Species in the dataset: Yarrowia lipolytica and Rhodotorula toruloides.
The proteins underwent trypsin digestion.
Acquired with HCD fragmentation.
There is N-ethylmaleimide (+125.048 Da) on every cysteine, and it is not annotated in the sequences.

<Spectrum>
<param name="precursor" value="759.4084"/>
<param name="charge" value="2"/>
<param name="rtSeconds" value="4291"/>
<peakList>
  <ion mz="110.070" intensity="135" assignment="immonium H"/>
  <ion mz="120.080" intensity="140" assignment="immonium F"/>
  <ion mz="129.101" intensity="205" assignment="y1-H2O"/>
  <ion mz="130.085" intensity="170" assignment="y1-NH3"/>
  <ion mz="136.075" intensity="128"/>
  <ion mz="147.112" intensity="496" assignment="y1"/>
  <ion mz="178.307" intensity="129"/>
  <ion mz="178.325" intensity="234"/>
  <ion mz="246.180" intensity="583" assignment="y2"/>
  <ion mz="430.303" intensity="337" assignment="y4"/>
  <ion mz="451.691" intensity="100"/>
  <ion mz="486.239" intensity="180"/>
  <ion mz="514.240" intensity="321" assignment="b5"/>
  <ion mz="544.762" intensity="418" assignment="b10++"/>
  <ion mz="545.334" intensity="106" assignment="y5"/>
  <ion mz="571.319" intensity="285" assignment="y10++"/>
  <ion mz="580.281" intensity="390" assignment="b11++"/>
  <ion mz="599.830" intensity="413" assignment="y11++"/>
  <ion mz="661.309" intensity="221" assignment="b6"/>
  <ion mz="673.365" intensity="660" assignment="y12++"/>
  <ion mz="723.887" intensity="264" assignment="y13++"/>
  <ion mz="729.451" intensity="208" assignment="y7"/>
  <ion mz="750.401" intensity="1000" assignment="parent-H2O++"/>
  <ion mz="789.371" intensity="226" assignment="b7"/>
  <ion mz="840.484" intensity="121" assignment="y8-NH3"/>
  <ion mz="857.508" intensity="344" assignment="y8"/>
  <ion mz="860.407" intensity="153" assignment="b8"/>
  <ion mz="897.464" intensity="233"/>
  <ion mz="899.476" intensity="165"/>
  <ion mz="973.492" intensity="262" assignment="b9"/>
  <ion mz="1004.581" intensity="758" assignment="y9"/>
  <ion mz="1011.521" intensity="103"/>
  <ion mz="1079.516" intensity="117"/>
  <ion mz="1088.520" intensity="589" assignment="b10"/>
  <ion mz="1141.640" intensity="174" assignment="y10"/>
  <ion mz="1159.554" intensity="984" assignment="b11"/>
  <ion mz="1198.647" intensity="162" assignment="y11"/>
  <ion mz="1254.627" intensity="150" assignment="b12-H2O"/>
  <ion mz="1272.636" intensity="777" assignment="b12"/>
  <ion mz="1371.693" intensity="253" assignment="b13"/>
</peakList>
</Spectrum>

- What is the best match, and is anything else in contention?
  ATFGHFQALDAIVK
Certainty: confident, 99%
Close rivals: -

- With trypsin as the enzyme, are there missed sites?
  No.

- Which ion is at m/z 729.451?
  m/z 729.451 is assigned as y7, that is, the last 7 residues (ALDAIVK), charge 1+.

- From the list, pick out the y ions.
  y1, y2, y4, y5, y7, y8, y9, y10, y11, y12 and y13.